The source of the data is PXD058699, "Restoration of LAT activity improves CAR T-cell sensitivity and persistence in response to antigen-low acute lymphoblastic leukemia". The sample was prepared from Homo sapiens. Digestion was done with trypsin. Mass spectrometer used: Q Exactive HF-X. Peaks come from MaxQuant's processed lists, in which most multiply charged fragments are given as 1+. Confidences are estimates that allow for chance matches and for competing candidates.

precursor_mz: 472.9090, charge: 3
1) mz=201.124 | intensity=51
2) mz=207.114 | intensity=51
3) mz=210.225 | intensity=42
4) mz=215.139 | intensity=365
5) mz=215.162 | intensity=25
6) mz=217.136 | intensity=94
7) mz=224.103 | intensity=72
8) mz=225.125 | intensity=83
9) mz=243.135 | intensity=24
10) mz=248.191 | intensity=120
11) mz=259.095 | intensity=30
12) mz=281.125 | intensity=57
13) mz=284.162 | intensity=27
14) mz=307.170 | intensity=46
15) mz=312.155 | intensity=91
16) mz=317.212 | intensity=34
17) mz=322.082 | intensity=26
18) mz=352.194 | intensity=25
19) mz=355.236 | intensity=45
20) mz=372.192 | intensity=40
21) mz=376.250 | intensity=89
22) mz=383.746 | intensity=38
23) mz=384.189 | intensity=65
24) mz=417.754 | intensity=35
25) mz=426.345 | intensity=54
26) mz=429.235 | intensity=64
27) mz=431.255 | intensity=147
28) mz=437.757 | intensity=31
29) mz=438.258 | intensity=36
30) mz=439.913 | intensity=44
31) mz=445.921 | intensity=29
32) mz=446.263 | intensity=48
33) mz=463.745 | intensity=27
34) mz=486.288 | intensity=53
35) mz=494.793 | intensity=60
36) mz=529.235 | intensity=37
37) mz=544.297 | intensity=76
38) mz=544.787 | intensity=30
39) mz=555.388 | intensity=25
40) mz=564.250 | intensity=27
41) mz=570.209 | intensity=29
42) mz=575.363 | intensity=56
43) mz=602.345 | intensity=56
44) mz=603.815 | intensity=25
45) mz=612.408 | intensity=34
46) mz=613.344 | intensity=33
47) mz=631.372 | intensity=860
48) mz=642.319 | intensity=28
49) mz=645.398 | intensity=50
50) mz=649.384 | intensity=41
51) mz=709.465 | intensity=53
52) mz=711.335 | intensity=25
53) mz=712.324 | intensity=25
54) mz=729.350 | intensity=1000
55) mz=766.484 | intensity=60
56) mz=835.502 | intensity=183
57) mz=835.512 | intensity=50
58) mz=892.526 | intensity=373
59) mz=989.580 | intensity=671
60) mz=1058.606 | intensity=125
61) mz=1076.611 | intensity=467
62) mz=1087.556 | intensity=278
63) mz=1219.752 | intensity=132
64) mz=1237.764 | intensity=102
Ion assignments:
| m/z | ion |
|---|---|
| 426.35 | y3 +IR[+6.0201]K[+4.0251] |
| 555.39 | y4 +E |
| 612.41 | y5 +G |
| 709.47 | y6 +P |
| 355.24 | y6²⁺ |
| 766.48 | y7 +G |
| 383.75 | y7²⁺ |
| 1087.56 | y10 +PGS[+79.9663] |
| 243.14 | b2 +EI |
| 835.50 | y8-H3PO4 |
| 892.53 | y9-H3PO4 |
| 989.58 | y10-H3PO4 |
| 1076.61 | y11-H3PO4 |
| 225.13 | b2-H2O |
| 312.16 | b3-H2O |
| 215.14 | a2 |
| 201.12 | internal IS |
| 322.08 | internal PGS[+79.9663] |
Leading candidate: EISPGS[+79.9663]GPGEIR[+6.0201]K[+4.0251]
Posterior probability: 98%
Elemental formula: C50[13C]6H92[2H]4N17O23P | Theoretical neutral mass: 1415.7055 Da | Backbone bonds with an ion: 7 of 12 | Protein's organism: Homo sapiens | Stretches of unproven order: E1-I2, P4-S6, I11-K13